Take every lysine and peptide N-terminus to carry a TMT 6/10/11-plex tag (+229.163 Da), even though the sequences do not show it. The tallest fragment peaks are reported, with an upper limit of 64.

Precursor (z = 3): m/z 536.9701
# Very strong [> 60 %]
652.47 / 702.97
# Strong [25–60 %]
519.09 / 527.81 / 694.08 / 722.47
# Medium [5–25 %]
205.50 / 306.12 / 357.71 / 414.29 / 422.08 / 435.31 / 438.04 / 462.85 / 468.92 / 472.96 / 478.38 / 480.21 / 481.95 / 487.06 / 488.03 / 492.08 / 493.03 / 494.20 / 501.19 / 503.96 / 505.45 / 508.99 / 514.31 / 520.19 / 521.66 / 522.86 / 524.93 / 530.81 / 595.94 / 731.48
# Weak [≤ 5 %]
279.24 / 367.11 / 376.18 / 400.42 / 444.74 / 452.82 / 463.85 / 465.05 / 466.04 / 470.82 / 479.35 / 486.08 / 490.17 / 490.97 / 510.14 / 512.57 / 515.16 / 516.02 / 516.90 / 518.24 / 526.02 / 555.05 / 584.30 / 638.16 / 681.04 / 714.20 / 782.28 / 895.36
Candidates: {"HAFEIIHLLTGE": "99%"}
Mods: only the fixed ones
Bond coverage: 8 of 11
Protein match: Small ribosomal subunit protein uS7 (RPS5, P46782)
Location: 95-106
Protein's organism: Homo sapiens
Precursor neutral mass: 1607.888 Da
Interpreted peaks: 306.12 is y3, 367.11 is b1, 357.71 is b4 2+, 414.29 is b5 2+, 470.82 is b6 2+, 595.94 is b8 2+, 652.47 is b9 2+, 702.97 is b10 2+, 731.48 is b11 2+, 488.03 is b11 3+, 514.31 is y5-H2O, 694.08 is b10-H2O 2+, 722.47 is b11-H2O 2+

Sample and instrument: The sample is from Homo sapiens. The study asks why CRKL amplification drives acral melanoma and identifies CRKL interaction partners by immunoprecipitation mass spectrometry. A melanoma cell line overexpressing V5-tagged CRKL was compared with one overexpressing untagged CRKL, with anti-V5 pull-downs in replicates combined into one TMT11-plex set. Recorded for this sample: strain: WM3918; material: melanoma cells; genotype: CRKL overexpression; extract: anti-V5 immunoprecipitation; multiplexed groups: V5-tagged CRKL bait (6 replicates) and untagged CRKL control (5 replicates). Proteolytic enzyme: trypsin. Instrument: Orbitrap Fusion Lumos (fragmentation by CID). The fragment scans are low resolution (about ±0.5 m/z).